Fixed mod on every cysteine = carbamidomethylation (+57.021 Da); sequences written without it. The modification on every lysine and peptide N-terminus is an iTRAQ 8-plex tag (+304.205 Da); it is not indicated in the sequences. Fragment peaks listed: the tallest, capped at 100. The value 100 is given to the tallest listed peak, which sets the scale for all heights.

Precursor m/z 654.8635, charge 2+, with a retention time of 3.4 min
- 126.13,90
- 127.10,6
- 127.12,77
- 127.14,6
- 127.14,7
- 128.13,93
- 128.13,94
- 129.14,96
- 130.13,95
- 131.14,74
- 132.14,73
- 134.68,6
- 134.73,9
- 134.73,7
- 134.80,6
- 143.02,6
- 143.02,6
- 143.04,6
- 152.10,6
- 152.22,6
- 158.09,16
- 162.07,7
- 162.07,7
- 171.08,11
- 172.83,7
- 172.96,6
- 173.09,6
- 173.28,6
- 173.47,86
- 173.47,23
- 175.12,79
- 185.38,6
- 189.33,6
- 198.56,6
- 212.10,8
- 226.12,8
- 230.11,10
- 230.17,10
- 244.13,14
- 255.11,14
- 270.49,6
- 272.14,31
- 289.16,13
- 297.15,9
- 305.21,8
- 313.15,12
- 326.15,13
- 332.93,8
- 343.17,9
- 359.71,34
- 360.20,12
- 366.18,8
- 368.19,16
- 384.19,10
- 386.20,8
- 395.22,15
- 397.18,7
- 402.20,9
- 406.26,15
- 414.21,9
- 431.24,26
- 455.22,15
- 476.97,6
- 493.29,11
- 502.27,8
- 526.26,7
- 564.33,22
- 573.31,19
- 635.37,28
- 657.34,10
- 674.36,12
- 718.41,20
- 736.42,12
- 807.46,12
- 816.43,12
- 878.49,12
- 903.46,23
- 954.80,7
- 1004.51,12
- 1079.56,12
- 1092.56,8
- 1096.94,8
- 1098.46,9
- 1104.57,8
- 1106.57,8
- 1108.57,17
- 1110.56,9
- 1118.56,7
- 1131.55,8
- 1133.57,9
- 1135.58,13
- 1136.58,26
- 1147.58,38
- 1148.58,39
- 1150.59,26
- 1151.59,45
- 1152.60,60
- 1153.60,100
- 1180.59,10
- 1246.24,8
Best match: TSAATAAAANR
Posterior probability: 99%
Formula: C46[13C]7H93N18[15N]O19 | Theoretical neutral mass: 1307.7100 Da | Error: +1.8 ppm | Share of listed intensity explained: 20% | Bonds covered: 10 of 10 | Organism: Saccharomyces cerevisiae | Precursor neutral mass: 1307.712 Da
Fragment assignments:
175.12	y1+
272.14	y2-NH3+
635.37	b4+
431.24	y4+
903.46	y10+
564.33	b3+
718.41	b5-H2O+
573.31	y6+
158.09	y1-NH3+
406.26	b1+
289.16	y2+
878.49	b7+
674.36	y7+
807.46	b6+
736.42	b5+
816.43	y9+
360.20	y3+
493.29	b2+
657.34	y7-NH3+
414.21	y4-NH3+
343.17	y3-NH3+
305.21	whole tag
502.27	y5+

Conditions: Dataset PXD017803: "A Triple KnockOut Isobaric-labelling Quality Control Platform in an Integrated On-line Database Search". The sample was taken from Saccharomyces cerevisiae. The proteins were cleaved with trypsin. Fragmentation was done with HCD.